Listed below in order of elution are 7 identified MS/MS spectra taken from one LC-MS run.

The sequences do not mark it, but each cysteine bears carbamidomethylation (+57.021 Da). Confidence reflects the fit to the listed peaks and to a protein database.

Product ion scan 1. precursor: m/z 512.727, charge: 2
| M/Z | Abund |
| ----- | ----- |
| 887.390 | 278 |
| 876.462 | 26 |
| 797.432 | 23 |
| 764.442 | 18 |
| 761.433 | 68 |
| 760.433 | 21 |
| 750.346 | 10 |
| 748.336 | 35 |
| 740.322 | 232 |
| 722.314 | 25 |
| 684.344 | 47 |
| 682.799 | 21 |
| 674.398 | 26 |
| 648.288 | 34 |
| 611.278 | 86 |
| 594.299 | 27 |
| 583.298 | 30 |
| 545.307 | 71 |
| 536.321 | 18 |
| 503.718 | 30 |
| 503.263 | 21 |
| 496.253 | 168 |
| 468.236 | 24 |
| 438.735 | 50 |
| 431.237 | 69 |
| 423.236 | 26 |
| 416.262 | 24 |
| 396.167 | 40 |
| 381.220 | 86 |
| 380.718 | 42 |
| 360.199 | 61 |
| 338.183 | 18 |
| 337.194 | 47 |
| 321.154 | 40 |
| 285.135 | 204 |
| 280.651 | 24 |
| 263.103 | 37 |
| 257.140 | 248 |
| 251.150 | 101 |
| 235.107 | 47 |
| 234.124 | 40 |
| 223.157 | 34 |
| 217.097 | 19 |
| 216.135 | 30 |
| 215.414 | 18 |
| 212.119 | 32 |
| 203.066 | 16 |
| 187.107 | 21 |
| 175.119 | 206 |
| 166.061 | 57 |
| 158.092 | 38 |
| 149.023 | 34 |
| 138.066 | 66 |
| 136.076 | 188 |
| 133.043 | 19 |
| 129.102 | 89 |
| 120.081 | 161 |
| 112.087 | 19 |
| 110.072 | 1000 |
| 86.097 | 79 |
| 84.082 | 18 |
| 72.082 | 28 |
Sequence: HFEDSAYR (0.99)
Theoretical neutral mass: 1023.4410 Da
Order not fixed by the main ion series: S5-A6
Fragment ions: 110.072 [immonium H], 887.390 [y7+], 257.140 [a2+], 740.322 [y6+], 175.119 [y1+], 285.135 [b2+], 136.076 [immonium Y], 496.253 [y4+], 120.081 [immonium F], 611.278 [y5+], 235.107 [int. AY], 321.154 [y2-NH3+], 396.167 [b3-H2O+], 158.092 [y1-NH3+], 503.718 [precursor-H2O++], 722.314 [y6-H2O+], 112.087 [immonium R-NH3], 338.183 [y2+], 203.066 [int. DS]

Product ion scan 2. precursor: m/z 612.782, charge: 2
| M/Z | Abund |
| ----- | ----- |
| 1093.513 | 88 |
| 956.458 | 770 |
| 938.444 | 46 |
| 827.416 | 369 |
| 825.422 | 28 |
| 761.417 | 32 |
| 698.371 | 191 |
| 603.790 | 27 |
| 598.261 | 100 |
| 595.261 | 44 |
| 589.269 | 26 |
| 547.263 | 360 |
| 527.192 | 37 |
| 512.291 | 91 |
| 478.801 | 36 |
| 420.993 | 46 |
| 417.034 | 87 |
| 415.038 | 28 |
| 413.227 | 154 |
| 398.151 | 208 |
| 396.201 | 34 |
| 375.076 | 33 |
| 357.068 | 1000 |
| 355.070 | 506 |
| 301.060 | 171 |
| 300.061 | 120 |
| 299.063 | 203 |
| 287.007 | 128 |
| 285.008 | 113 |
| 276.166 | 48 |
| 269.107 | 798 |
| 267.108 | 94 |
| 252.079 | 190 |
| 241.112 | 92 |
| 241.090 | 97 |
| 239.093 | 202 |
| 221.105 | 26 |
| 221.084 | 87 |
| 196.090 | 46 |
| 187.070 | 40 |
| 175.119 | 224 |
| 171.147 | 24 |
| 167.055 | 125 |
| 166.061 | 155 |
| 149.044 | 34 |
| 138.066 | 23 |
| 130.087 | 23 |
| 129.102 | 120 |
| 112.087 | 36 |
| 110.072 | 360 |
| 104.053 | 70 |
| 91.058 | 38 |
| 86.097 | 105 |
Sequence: MHEEWVHTR (0.99)
Theoretical neutral mass: 1223.5506 Da
Order not fixed by the main ion series: none
Fragment ions: 269.107 [b2+], 956.458 [y7+], 827.416 [y6+], 110.072 [immonium H], 547.263 [y8++], 175.119 [y1+], 398.151 [b3+], 698.371 [y5+], 413.227 [y3+], 267.108 [int. HE], 241.112 [a2+], 512.291 [y4+], 1093.513 [y8+], 104.053 [immonium M], 276.166 [y2+], 938.444 [y7-H2O+], 527.192 [b4+], 112.087 [immonium R-NH3], 396.201 [y3-NH3+]

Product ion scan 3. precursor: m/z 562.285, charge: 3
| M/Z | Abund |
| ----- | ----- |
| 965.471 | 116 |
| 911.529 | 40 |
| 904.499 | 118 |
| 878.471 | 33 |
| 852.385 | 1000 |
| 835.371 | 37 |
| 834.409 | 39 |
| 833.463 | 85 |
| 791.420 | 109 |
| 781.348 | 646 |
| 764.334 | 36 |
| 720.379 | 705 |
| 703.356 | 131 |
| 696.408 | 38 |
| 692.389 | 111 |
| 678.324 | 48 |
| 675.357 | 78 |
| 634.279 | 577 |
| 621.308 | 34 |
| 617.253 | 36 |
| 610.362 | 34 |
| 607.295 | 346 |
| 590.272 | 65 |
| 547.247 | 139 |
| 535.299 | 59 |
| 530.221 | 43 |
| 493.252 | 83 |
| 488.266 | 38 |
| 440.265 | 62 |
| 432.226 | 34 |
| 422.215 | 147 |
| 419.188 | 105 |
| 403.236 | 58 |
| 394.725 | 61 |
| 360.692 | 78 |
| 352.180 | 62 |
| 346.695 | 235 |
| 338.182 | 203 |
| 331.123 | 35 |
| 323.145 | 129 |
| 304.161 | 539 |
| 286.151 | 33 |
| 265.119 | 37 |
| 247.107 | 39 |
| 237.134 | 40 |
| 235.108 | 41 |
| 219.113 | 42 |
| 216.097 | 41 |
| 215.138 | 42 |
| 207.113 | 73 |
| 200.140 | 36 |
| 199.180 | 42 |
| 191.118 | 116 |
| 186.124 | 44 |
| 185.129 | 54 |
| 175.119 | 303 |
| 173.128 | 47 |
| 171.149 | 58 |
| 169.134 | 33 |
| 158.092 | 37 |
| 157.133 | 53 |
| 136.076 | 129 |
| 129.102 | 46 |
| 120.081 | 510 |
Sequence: GQHVANILAFSQDER (0.99)
Theoretical neutral mass: 1683.8329 Da
Order not fixed by the main ion series: G1-H3
Fragment ions: 852.385 [y7+], 720.379 [b7+], 781.348 [y6+], 634.279 [y5+], 304.161 [y2+], 120.081 [immonium F], 607.295 [b6+], 175.119 [y1+], 422.215 [b4+], 547.247 [y4+], 703.356 [b7-NH3+], 323.145 [b3+], 904.499 [b9+], 191.118 [int. AF-CO], 965.471 [y8+], 419.188 [y3+], 833.463 [b8+], 493.252 [b5+], 360.692 [b7++], 207.113 [int. FS-CO], 590.272 [b6-NH3+], 352.180 [b7-NH3++], 185.129 [int. LA], 157.133 [int. LA-CO], 530.221 [y4-NH3+], 219.113 [int. AF], 235.108 [int. FS], 216.097 [int. SQ], 237.134 [int. HV], 265.119 [y4-H2O++], 158.092 [a2+], 617.253 [y5-NH3+], 331.123 [int. SQD], 286.151 [y2-H2O+]

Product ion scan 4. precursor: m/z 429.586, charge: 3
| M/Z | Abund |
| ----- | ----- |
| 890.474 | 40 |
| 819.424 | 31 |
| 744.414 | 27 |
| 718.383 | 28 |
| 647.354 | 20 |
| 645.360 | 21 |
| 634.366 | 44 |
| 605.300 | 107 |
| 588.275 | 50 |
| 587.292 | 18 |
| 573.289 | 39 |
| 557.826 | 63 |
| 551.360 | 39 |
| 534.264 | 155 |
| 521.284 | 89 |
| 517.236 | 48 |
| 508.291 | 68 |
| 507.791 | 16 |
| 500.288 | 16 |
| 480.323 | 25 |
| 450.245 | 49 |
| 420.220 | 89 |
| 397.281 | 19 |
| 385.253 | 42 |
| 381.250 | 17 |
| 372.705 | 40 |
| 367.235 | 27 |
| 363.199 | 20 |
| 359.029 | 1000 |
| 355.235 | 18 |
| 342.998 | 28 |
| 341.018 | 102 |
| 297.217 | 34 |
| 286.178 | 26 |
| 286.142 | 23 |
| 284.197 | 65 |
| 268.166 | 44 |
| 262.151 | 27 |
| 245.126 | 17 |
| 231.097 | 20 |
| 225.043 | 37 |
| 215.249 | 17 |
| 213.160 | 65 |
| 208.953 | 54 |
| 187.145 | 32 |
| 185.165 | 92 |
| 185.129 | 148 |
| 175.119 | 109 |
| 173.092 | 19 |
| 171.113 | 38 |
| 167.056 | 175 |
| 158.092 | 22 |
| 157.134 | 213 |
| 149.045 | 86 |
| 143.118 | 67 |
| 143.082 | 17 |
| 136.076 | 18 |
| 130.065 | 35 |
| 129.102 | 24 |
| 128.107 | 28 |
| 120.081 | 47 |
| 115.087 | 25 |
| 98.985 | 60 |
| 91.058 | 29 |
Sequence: ALVLATLANGTSR (0.99)
Theoretical neutral mass: 1285.7354 Da
Order not fixed by the main ion series: A1-L2, A5-T6
Fragment ions: 157.134 [a2+], 534.264 [y5+], 185.129 [b2+], 175.119 [y1+], 605.300 [y6+], 420.220 [y4+], 284.197 [b3+], 588.275 [y6-NH3+], 517.236 [y5-NH3+], 268.166 [int. LAT-H2O], 890.474 [y9+], 551.360 [b6-H2O+], 718.383 [y7+], 262.151 [y2+], 286.178 [int. LAT], 158.092 [y1-NH3+], 363.199 [y3+], 397.281 [b4+], 587.292 [y6-H2O+], 245.126 [y2-NH3+]

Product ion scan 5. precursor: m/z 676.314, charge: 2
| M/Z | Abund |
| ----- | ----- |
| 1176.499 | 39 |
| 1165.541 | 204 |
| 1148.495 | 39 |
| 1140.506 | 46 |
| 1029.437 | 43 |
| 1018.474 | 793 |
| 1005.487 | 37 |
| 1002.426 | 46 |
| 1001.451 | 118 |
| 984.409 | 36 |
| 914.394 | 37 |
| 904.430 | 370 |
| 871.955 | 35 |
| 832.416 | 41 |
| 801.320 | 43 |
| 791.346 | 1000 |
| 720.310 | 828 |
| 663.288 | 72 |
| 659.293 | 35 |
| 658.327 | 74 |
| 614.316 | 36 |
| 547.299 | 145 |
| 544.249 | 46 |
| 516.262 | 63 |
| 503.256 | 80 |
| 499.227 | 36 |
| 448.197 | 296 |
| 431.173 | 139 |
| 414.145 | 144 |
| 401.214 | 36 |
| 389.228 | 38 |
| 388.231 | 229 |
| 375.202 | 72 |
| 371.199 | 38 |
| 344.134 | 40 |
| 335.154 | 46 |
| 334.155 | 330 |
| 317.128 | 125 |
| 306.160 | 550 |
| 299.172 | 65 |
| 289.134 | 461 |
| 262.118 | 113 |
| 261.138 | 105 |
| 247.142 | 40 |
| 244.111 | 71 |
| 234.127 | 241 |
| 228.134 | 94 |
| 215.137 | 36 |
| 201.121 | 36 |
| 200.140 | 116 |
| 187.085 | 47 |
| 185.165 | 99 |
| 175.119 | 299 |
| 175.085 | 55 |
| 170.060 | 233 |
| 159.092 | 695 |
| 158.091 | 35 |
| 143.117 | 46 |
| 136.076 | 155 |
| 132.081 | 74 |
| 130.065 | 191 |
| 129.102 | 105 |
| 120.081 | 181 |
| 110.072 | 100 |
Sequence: WFNLAGCDNVR (0.99)
Theoretical neutral mass: 1350.6139 Da
Order not fixed by the main ion series: N9-V10
Fragment ions: 791.346 [y7+], 720.310 [y6+], 1018.474 [y9+], 159.092 [immonium W], 306.160 [a2+], 904.430 [y8+], 334.155 [b2+], 175.119 [y1+], 448.197 [b3+], 388.231 [y3+], 1165.541 [y10+], 120.081 [immonium F], 431.173 [b3-NH3+], 1001.451 [y9-NH3+], 200.140 [int. NL-CO], 262.118 [int. FN], 228.134 [int. NL], 503.256 [y4+], 663.288 [y5+], 375.202 [int. FNL], 299.172 [int. NLA], 158.091 [y1-NH3+]

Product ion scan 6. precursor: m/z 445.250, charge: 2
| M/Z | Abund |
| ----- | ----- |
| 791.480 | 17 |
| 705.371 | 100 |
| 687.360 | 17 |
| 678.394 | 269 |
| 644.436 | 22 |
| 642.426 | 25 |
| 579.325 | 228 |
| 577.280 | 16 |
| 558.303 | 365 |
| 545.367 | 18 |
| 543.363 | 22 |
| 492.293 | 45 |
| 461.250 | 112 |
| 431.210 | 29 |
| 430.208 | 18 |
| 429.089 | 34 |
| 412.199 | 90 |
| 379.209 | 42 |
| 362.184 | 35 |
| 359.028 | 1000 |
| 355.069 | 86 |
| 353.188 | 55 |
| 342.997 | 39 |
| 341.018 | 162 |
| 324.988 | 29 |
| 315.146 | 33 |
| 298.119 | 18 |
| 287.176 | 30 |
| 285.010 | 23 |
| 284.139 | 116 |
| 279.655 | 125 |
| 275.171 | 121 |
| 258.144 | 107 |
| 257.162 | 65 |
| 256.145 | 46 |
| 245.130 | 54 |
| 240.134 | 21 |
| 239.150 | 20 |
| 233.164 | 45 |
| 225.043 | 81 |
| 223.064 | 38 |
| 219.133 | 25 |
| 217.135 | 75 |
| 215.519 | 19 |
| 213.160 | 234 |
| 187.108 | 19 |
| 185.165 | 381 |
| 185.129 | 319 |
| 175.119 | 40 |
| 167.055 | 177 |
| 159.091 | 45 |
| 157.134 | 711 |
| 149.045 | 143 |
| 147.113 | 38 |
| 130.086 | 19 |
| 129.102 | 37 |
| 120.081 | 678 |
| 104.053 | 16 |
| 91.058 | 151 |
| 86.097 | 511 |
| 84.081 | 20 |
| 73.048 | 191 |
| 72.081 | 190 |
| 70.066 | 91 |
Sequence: ALFPWQK (0.99)
Theoretical neutral mass: 888.4858 Da
Order not fixed by the main ion series: A1-L2
Fragment ions: 157.134 [a2+], 120.081 [immonium F], 86.097 [immonium L/I], 558.303 [y4+], 185.129 [b2+], 279.655 [y4++], 275.171 [y2+], 284.139 [int. PW], 461.250 [y3+], 258.144 [y2-NH3+], 705.371 [y5+], 70.066 [immonium P], 412.199 [int. PWQ], 217.135 [int. FP-CO], 257.162 [y2-H2O+], 353.188 [y5++], 245.130 [int. FP], 256.145 [int. PW-CO], 159.091 [immonium W], 147.113 [y1+], 129.102 [y1-H2O+], 315.146 [int. WQ], 431.210 [int. FPW], 84.081 [immonium K-NH3], 130.086 [y1-NH3+]
Probably co-isolated: VLVSIFGR (2+), giving 175.119 [y1+], 213.160 [b2+], 379.209 [y3+], 492.293 [y4+], 579.325 [y5+], 678.394 [y6+], 791.480 [y7+]

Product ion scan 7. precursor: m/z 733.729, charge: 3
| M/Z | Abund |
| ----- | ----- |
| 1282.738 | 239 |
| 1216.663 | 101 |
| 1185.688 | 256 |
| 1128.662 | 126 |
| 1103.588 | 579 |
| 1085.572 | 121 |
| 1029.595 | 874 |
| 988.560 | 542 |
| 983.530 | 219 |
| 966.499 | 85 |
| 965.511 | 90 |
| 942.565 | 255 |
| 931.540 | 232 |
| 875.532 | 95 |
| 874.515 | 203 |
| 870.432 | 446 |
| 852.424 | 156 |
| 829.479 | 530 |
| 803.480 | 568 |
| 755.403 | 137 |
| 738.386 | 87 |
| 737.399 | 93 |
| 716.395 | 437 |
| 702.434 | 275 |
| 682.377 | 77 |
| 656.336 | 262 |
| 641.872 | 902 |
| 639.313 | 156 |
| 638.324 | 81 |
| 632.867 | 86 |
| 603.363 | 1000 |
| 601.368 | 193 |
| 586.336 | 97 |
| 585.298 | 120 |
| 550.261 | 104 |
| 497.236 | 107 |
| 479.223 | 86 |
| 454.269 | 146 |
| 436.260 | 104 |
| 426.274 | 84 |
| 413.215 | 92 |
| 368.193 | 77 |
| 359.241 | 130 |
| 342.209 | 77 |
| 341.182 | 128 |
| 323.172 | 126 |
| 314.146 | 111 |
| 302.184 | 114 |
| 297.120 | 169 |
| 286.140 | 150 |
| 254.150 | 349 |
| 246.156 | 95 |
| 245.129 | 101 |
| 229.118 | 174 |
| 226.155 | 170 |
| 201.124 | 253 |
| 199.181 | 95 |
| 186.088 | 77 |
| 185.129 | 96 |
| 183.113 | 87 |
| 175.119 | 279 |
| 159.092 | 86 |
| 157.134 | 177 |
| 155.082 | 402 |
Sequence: QGQVTAAVDLLDGGATVPFIAR (0.99)
Theoretical neutral mass: 2198.1695 Da
Order not fixed by the main ion series: Q1-G2, T5-A6, P18-F19
Fragment ions: 603.363 [y5+], 1103.588 [y11+], 803.480 [y7+], 988.560 [y10+], 870.432 [b9+], 175.119 [y1+], 702.434 [y6+], 656.336 [b7+], 201.124 [int. VT], 931.540 [y9+], 874.515 [y8+], 157.134 [int. IA-CO], 229.118 [int. DL], 297.120 [b3-NH3+], 852.424 [b9-H2O+], 639.313 [b7-NH3+], 286.140 [int. AVD], 755.403 [b8+], 359.241 [y3+], 1085.572 [y11-H2O+], 585.298 [b6+], 302.184 [y5++], 314.146 [b3+], 497.236 [b5-NH3+], 245.129 [int. PF], 1216.663 [y12+], 586.336 [y5-NH3+], 185.129 [int. IA], 246.156 [y2+], 737.399 [b8-H2O+], 413.215 [b4+], 965.511 [b10-H2O+], 738.386 [b8-NH3+], 183.113 [int. VT-H2O], 966.499 [b10-NH3+], 638.324 [b7-H2O+], 186.088 [b2+]

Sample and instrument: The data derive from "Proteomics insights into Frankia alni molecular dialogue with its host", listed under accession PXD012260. The biological source of the sample is Frankia alni ACN14a. Protein cleavage by trypsin. MS used: Q Exactive.